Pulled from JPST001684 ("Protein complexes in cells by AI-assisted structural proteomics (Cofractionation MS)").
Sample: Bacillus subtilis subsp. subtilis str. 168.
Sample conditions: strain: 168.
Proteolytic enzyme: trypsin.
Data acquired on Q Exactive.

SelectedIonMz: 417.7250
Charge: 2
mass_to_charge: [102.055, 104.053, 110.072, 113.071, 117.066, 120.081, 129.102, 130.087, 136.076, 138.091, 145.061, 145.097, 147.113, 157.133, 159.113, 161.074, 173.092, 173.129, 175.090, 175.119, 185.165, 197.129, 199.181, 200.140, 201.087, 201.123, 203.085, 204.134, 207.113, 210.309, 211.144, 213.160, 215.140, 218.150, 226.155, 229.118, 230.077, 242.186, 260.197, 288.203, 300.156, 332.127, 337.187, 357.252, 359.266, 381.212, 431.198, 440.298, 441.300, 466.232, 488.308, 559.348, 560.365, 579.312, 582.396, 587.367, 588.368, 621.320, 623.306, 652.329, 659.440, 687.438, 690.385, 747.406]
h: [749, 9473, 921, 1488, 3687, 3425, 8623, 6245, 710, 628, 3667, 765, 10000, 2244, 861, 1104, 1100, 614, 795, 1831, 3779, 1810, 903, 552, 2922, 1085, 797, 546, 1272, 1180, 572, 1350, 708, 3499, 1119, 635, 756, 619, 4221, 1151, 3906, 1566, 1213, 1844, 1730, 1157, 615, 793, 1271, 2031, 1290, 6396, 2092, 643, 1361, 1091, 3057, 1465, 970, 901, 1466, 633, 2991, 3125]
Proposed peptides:
* SGMAEVIK (99%)
Monoisotopic mass: 833.4317 Da; Precursor mass error: +4.5 ppm; Share of listed intensity explained: 63%; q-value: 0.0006; Source protein: 3-dehydroquinate synthase (aroB, P31102); Residues: 180-187; Precursor neutral mass: 833.435 Da
Fragment ions: 102.055 (immonium E) | 104.053 (immonium M) | 117.066 (a2) | 129.102 (y1-H2O) | 130.087 (y1-NH3) | 145.061 (b2) | 147.113 (y1) | 173.092 (int(AE-CO)) | 175.090 (int(MA-CO)) | 185.165 (int(VI-CO)) | 201.087 (int(AE)) | 201.123 (int(EV-CO)) | 203.085 (int(MA)) | 213.160 (int(VI)) | 229.118 (int(EV)) | 242.186 (y2-H2O) | 260.197 (y2) | 300.156 (int(AEV)) | 332.127 (int(MAE)) | 337.187 (y6-NH3^2+) | 359.266 (y3) | 431.198 (int(MAEV)) | 488.308 (y4) | 559.348 (y5) | 690.385 (y6) | 747.406 (y7)